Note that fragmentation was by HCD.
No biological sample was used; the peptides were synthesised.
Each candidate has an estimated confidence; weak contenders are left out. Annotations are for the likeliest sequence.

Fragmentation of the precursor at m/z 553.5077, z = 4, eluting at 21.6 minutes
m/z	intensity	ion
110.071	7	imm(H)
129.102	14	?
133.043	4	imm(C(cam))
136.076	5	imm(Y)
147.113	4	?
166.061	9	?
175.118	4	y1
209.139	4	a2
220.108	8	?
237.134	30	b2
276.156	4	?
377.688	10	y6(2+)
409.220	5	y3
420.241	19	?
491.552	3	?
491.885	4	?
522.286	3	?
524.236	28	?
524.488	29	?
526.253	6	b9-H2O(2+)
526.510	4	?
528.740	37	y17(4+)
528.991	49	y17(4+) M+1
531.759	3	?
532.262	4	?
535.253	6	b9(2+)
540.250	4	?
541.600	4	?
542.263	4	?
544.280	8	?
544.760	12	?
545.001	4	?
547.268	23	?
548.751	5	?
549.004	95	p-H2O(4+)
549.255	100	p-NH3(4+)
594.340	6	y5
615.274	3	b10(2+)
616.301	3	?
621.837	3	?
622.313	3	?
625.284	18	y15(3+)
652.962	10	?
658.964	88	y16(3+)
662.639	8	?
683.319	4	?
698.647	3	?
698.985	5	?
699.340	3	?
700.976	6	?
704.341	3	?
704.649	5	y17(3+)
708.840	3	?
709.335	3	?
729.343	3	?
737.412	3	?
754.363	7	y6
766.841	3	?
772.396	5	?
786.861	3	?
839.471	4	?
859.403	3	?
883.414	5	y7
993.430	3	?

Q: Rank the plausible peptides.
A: VHTGERPYEC(cam)VEC(cam)GKSFR
Assignment confidence: 99%